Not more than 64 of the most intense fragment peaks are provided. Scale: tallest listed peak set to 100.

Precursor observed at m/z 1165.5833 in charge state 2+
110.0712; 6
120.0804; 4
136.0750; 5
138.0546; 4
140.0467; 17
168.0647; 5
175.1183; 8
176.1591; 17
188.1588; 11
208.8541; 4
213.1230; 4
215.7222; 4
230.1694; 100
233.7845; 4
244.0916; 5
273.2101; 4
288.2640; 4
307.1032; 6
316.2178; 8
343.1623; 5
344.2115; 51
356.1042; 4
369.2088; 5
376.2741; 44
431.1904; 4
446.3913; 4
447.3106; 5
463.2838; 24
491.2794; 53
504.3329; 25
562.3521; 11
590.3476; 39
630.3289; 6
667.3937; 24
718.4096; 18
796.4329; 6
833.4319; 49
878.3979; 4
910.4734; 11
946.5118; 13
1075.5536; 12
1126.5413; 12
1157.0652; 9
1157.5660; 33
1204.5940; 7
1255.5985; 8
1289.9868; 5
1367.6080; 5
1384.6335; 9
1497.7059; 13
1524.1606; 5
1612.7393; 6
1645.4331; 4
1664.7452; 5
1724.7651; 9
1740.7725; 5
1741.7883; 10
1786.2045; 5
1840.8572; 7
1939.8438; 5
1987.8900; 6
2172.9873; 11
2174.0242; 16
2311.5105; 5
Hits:
1. [TMT6plex]-NFVQN[Deamidated]IEESENEYQK[TMT6plex]	near certain
PTMs: a TMT 6/10/11-plex tag on the N-terminus, deamidation on N5 and a TMT 6/10/11-plex tag on K15
Matched intensity: 68%
Cleavages seen: 13 of 14
Observed mass: 2329.152 Da
Residues whose order the peaks leave open: S9-E10
Assigned peaks:
immonium F 120.0804
immonium Y 136.0750
cleaved tag 230.1694
QN[Deamidated] internal 244.0916
a1 316.2178
b1 344.2115
y1 376.2741
a2 463.2838
b2 491.2794
y2 504.3329
a3 562.3521
b3 590.3476
y3 667.3937
b4 718.4096
y4 796.4329
b5 833.4319
y5 910.4734
b6 946.5118
b7 1075.5536
y7 1126.5413
p-NH3 2+ 1157.0652
b8 1204.5940
y8 1255.5985
y9-NH3 1367.6080
y9 1384.6335
y10 1497.7059
y11 1612.7393

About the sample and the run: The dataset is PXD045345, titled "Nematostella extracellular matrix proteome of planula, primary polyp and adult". Taxonomy: Nematostella vectensis. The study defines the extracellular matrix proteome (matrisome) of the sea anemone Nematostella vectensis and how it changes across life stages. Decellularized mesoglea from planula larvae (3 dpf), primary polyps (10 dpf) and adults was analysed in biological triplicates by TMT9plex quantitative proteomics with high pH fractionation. The sample: material: decellularized mesoglea (extracellular matrix). The protease used was trypsin. Measurements were performed with Q Exactive as the instrument.